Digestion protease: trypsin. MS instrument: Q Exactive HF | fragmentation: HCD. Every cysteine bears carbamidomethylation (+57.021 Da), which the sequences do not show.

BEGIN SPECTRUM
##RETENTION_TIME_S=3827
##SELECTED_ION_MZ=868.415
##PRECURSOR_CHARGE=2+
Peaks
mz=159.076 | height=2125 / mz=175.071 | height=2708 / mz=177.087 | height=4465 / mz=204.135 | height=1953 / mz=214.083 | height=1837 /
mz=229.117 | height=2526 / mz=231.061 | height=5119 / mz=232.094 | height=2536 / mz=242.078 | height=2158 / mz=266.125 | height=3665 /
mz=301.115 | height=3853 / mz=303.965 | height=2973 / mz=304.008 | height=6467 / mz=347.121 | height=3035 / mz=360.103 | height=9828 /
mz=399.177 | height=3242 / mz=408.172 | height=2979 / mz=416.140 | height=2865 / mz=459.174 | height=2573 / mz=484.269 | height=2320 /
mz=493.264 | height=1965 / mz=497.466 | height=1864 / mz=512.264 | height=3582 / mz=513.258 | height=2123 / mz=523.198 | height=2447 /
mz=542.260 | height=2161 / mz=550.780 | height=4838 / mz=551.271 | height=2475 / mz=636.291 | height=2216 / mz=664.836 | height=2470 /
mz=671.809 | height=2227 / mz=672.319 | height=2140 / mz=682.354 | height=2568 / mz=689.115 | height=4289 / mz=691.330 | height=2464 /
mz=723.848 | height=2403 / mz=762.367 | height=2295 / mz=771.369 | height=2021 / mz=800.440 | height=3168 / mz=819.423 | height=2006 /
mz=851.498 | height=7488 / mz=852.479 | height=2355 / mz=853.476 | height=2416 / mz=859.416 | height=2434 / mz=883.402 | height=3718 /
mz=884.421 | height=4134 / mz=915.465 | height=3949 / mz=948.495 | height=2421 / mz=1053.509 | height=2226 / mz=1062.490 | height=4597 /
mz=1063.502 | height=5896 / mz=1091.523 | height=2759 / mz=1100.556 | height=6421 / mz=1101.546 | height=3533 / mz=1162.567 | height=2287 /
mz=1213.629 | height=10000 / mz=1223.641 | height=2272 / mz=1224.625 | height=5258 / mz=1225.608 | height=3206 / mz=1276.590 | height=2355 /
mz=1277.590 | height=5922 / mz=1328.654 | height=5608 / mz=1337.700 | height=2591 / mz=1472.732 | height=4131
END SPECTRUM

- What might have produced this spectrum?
  GAHPGPGLLDNAIDSGSSA
Estimated probability: 0.99
Could also be: none found

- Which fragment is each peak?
  b13 = 1213.629, b12 = 1100.556, b14 = 1328.654, b12++ = 550.780, y2 = 177.087, b16 = 1472.732, b10 = 915.465, int. DNA = 301.115, b3 = 266.125, b9 = 800.440, int. DSGS = 347.121, y5 = 408.172, int. SGS = 232.094, b14++ = 664.836, y6 = 523.198, precursor-H2O++ = 859.416, y12 = 1162.567, y7 = 636.291, b12-NH3++ = 542.260, y2-H2O = 159.076, b17-H2O++ = 771.369, int. SGS-H2O = 214.083